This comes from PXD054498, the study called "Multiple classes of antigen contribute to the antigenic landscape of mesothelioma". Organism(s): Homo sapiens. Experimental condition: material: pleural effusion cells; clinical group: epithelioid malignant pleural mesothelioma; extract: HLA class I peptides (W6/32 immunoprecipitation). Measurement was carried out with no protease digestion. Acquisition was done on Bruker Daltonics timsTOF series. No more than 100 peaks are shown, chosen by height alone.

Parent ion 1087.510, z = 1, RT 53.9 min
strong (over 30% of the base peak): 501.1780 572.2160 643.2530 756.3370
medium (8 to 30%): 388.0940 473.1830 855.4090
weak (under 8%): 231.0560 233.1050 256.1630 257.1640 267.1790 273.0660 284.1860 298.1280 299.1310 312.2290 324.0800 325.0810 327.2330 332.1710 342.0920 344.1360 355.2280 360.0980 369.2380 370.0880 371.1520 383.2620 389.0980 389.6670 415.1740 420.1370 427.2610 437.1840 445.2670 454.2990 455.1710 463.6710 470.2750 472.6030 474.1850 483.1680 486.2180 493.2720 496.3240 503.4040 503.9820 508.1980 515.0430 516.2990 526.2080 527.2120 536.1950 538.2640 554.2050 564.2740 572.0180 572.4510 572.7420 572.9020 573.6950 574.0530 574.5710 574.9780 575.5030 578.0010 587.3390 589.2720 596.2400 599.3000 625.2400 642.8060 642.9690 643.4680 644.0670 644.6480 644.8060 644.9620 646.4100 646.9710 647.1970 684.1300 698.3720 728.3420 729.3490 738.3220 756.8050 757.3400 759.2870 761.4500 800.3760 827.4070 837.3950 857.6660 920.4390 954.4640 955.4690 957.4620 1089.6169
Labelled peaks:
643.2530  b_6
572.2160  b_5
501.1780  b_4
756.3370  b_7
473.1830  a_4
388.0940  b_3
855.4090  b_8
554.2050  b_5-H2O
625.2400  b_6-H2O
738.3220  b_7-H2O
273.0660  b_2
355.2280  int(AALV)
415.1740  int(DDIA)
757.3400  b_7+i
256.1630  int(IAA)
231.0560  int(DD)
383.2620  int(ALVV)
360.0980  a_3
516.2990  y_5
837.3950  b_8-H2O
587.3390  y_6
827.4070  a_8
474.1850  a_4+i
954.4640  b_9
312.2290  int(LVV)
389.0980  b_3+i
445.2670  y_4
728.3420  a_7
257.1640  int(IAA)+i
Leading candidate: [Acetyl]-DDDIAALVVD
ID confidence: 0.99
Theoretical neutral mass: 1086.5081 Da
Cleavages seen: 8 of 9
Protein match: Actin, cytoplasmic 1 (ACTB, P60709)
Residues: 2-11
Protein's organism: Homo sapiens
Observed mass: 1086.503 Da